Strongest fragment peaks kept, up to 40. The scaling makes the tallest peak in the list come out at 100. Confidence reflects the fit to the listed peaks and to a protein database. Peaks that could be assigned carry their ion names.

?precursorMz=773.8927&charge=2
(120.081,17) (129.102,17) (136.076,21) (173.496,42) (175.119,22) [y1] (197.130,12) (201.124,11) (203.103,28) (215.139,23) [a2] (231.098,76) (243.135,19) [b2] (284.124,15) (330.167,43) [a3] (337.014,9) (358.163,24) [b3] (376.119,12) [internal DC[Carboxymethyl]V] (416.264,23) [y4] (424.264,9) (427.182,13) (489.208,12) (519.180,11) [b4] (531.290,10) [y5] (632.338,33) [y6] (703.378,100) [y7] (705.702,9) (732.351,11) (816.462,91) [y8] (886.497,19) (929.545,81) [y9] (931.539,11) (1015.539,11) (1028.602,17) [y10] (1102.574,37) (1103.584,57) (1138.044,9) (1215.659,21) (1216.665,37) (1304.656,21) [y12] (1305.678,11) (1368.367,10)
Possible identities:
  LEDC[Carboxymethyl]VLLATDVAAR	0.99
Chemical formula: C65H111N17O24S
Calculated mass: 1545.7709 Da
Intensity explained: 50%
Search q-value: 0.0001
Protein's organism: Homo sapiens
Measured neutral mass: 1545.771 Da
Order taken from the database: L1-E2, V11-A13
Probable second peptide in the scan: TEVLSEDLLQIER (2+), giving b2 231.098, y7 886.497, y8 1015.539, y9 1102.574, y10 1215.659

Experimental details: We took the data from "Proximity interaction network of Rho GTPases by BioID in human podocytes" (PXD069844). Organism of origin: Homo sapiens. BioID proximity labelling in immortalized human podocytes with BirA-tagged RhoA, Rac1 and Cdc42 baits. Baits cover wild-type, nucleotide-free and constitutively active forms to map interactors of each nucleotide state. Experimental condition: material: immortalized podocytes, streptavidin pulldown; treatment: BioID bait Cdc42; genotype: wild type. Proteins were cut into peptides with trypsin. For these measurements the instrument was Orbitrap Fusion.